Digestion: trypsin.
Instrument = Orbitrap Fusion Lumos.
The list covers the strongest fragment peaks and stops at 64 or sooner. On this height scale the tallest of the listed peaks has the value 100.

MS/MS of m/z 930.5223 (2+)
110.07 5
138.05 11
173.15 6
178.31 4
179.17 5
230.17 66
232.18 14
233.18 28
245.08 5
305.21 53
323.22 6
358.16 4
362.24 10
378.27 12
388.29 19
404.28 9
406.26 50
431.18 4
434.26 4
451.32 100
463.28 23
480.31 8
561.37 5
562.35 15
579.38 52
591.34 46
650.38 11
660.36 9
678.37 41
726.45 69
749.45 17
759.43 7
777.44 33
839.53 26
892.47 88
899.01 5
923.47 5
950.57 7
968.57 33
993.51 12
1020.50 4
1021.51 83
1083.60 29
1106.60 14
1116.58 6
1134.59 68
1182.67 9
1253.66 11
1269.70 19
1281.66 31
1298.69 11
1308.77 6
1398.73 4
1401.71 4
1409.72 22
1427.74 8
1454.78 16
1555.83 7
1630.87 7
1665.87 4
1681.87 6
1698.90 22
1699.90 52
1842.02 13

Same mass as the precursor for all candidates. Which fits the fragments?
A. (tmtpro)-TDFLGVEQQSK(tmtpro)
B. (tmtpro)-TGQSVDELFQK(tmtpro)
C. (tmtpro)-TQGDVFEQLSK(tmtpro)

Which one? B, (tmtpro)-TGQSVDELFQK(tmtpro). Looking at matched b and y ions, we get 4 for A, 19 for B and 6 for C.

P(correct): 0.99
Fragment assignments: 245.08 -> internal DE | 305.21 -> cleaved tag | 358.16 -> internal DEL | 378.27 -> a1+ | 406.26 -> b1+ | 431.18 -> internal SVDE | 451.32 -> y1+ | 463.28 -> b2+ | 561.37 -> y2-H2O+ | 562.35 -> y2-NH3+ | 579.38 -> y2+ | 591.34 -> b3+ | 650.38 -> a4+ | 660.36 -> b4-H2O+ | 678.37 -> b4+ | 726.45 -> y3+ | 749.45 -> a5+ | 759.43 -> b5-H2O+ | 777.44 -> b5+ | 839.53 -> y4+ | 892.47 -> b6+ | 950.57 -> y5-H2O+ | 968.57 -> y5+ | 993.51 -> a7+ | 1021.51 -> b7+ | 1083.60 -> y6+ | 1106.60 -> a8+ | 1116.58 -> b8-H2O+ | 1134.59 -> b8+ | 1182.67 -> y7+ | 1269.70 -> y8+ | 1281.66 -> b9+ | 1409.72 -> b10+ | 1454.78 -> y10+